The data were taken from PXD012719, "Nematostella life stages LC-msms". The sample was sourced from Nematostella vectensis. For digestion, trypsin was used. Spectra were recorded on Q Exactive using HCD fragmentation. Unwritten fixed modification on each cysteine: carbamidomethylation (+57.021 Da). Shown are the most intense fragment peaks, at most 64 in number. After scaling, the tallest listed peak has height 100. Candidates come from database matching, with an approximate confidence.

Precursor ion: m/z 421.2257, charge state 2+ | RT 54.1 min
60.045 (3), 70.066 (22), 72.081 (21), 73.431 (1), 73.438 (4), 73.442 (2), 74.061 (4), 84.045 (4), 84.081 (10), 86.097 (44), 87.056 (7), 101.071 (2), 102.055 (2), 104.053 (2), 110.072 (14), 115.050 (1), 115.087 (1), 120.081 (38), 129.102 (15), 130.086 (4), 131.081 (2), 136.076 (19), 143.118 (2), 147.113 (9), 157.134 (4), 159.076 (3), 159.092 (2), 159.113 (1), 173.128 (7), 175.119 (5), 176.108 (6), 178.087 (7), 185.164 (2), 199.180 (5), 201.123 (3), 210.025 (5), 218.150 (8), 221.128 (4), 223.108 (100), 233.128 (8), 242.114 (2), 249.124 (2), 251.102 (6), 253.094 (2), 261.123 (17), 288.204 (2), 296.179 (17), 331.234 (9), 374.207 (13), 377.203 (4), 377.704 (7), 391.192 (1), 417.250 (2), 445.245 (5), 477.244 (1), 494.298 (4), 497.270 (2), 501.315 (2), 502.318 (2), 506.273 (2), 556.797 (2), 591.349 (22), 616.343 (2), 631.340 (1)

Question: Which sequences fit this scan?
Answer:
1. SYPYLAK (confident)

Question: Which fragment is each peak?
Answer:
a_1: 60.045
immonium P: 70.066
immonium K-NH3: 84.081
immonium L/I: 86.097
y_1-H2O: 129.102
y_1-NH3: 130.086
immonium Y: 136.076
y_1: 147.113
y_2-NH3: 201.123
y_2: 218.150
a_2: 223.108
internal YP-CO: 233.128
b_2: 251.102
internal YP: 261.123
y_5++: 296.179
y_3: 331.234
internal PYL: 374.207
internal PYLA: 445.245
y_4: 494.298
y_5: 591.349

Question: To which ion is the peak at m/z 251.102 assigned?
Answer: That peak, m/z 251.102, is b_2: the first 2 residues (SY), charge 1+.

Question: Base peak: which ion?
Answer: m/z 223.108, ion a_2, the first 2 residues (SY), charge 1+, minus CO.

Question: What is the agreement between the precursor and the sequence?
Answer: Theoretical m/z 421.2264; mass error -1.6 ppm.